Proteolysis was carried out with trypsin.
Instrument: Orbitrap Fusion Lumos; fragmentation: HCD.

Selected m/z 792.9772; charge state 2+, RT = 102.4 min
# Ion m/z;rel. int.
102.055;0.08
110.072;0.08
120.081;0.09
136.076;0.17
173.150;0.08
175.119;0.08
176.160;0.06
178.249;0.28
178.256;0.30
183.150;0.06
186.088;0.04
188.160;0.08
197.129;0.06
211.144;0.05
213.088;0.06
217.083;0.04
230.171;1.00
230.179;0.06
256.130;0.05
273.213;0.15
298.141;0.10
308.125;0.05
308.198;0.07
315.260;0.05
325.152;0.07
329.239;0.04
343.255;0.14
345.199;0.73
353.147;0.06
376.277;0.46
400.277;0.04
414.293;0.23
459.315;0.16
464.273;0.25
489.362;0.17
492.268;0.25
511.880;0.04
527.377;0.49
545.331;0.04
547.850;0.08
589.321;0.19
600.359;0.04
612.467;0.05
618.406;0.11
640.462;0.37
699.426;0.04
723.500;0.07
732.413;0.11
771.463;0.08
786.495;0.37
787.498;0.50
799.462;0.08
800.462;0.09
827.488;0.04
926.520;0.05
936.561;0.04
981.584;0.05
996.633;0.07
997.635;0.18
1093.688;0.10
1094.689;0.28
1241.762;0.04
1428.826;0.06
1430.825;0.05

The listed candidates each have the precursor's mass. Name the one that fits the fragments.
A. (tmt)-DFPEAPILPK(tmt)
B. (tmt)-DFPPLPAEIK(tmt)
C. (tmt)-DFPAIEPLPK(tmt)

Chosen: B ((tmt)-DFPPLPAEIK(tmt)). Matching b and y ions: 6 for A, 10 for B and 6 for C.

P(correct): 99%
Peak assignments: {"102.055": "imm(E)", "120.081": "imm(F)", "230.171": "whole tag", "298.141": "PAE internal", "308.198": "PPL internal", "345.199": "b1", "376.277": "y1", "464.273": "a2", "489.362": "y2", "492.268": "b2", "589.321": "b3", "618.406": "y3", "771.463": "a5", "786.495": "y5", "799.462": "b5", "996.633": "y7", "1093.688": "y8"}